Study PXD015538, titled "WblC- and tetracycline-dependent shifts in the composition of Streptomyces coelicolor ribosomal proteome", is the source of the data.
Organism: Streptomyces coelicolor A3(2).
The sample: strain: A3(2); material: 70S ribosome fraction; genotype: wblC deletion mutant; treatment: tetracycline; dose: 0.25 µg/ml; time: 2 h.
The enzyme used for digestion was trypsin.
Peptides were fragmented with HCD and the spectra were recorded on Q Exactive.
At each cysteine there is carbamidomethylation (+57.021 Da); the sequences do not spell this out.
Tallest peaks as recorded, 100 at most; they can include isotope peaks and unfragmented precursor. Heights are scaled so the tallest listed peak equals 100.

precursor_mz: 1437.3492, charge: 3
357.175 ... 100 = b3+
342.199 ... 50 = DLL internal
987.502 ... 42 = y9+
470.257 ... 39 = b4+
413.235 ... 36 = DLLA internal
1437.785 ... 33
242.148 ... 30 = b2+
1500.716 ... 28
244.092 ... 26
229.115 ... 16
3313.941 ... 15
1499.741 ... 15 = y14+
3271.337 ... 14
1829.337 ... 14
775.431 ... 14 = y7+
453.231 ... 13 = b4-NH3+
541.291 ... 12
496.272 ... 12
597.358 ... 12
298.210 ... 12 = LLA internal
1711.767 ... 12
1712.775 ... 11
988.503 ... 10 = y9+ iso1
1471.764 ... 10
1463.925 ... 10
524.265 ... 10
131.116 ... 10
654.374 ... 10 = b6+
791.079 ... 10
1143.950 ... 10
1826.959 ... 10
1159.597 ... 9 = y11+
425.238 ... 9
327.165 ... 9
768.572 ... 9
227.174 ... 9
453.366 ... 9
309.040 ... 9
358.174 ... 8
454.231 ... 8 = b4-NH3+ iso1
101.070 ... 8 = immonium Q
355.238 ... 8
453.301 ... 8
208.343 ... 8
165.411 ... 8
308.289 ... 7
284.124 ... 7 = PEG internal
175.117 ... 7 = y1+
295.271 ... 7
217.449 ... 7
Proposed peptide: LQDLLAPEGAFEPEVHSGFEFWVPDPENATPDVTASLER
Match confidence: low, 60%
Next best: nothing close
Observed mass: 4309.026 Da